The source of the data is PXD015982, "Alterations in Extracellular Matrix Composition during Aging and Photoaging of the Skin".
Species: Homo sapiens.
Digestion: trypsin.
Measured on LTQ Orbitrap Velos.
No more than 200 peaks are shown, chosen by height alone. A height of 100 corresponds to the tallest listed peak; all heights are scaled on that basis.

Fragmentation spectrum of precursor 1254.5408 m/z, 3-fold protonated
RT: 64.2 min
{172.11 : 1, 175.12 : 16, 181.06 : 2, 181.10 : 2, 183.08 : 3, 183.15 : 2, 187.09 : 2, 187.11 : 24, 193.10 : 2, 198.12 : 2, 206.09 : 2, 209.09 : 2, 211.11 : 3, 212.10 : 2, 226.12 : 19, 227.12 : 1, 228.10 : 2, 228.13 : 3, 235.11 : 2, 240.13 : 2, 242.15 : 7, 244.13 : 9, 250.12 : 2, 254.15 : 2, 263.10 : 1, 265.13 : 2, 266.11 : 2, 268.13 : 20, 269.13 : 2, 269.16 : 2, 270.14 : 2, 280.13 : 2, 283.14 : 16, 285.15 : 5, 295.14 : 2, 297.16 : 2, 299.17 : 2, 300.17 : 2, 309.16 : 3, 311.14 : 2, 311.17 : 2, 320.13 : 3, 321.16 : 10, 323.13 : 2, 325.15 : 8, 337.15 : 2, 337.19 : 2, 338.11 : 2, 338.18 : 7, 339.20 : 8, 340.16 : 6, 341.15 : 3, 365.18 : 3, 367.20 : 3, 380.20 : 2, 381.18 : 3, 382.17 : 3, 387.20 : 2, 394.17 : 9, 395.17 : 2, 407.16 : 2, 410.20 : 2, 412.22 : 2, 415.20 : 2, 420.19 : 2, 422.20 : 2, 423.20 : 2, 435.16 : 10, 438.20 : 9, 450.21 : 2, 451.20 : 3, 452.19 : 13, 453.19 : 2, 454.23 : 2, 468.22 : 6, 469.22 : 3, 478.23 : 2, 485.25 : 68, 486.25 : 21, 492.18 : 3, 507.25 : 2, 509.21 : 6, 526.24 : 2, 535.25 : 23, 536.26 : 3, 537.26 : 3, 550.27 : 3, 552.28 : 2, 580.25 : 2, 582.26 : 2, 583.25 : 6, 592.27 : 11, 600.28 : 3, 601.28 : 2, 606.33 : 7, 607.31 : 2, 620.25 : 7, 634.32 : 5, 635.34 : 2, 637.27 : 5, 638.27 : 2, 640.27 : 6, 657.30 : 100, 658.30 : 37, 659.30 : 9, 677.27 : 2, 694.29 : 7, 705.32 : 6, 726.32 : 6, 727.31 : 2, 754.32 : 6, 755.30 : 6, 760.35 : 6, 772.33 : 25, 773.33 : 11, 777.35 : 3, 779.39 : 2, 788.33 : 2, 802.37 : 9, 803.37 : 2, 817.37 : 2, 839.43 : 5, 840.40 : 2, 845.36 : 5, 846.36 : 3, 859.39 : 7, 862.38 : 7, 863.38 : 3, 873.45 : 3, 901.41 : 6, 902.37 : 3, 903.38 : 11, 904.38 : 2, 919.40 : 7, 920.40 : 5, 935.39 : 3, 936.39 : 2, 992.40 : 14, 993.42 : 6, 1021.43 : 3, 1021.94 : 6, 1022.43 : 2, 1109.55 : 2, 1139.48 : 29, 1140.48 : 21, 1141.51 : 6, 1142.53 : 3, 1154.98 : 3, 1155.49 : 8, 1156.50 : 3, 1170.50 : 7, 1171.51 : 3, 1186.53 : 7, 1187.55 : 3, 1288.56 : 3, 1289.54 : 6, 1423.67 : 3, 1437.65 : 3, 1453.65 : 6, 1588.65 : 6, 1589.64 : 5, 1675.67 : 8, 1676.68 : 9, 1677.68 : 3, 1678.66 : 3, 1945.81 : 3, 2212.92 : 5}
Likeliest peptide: GP(ox)QGH(ox)QGPAGP(ox)PGP(ox)PGP(ox)PGP(ox)PGVSGGGYDFGYDGDFYR
How sure: possible
Next best: none found
Ion assignments: {"175.12": "y1", "338.18": "y2", "485.25": "y3", "600.28": "y4", "657.30": "y5", "772.33": "y6", "935.39": "y7", "992.40": "y8", "1139.48": "y9", "1588.65": "y14", "1675.67": "y15", "1021.43": "y19²⁺", "1154.98": "y22²⁺", "1288.56": "y25²⁺", "509.21": "b5", "637.27": "b6", "694.29": "b7", "862.38": "b9", "919.40": "b10", "1186.53": "b13", "1453.65": "b16", "321.16": "y2-NH3", "468.22": "y3-NH3", "582.26": "y4-H2O", "583.25": "y4-NH3", "640.27": "y5-NH3", "754.32": "y6-H2O", "755.30": "y6-NH3", "492.18": "b5-NH3", "620.25": "b6-NH3", "677.27": "b7-NH3", "845.36": "b9-NH3", "901.41": "b10-H2O", "902.37": "b10-NH3", "451.20": "b10-H2O²⁺", "187.11": "int. VS", "211.11": "int. P(ox)P", "226.12": "int. GPA", "235.11": "int. DF-CO", "244.13": "int. GVS", "254.15": "int. PGV", "263.10": "int. DF", "268.13": "int. GP(ox)P", "283.14": "int. QGP", "311.14": "int. FY", "320.13": "int. DFG", "325.15": "int. GP(ox)PG", "365.18": "int. PGP(ox)P", "367.20": "int. P(ox)PGV", "381.18": "int. P(ox)PGP(ox)", "452.19": "int. P(ox)QGH(ox)", "454.23": "int. P(ox)PGVS", "478.23": "int. P(ox)PGP(ox)P", "535.25": "int. P(ox)PGP(ox)PG", "580.25": "int. P(ox)QGH(ox)Q", "227.12": "int. GPA M+1", "453.19": "int. P(ox)QGH(ox) M+1", "486.25": "y3 M+1", "536.26": "int. P(ox)PGP(ox)PG M+1", "601.28": "y4 M+1", "638.27": "b6 M+1", "658.30": "y5 M+1", "659.30": "y5 M+2", "773.33": "y6 M+1", "846.36": "b9-NH3 M+1", "863.38": "b9 M+1", "920.40": "b10 M+1", "936.39": "y7 M+1", "1140.48": "y9 M+1", "1676.68": "y15 M+1", "1677.68": "y15 M+2"}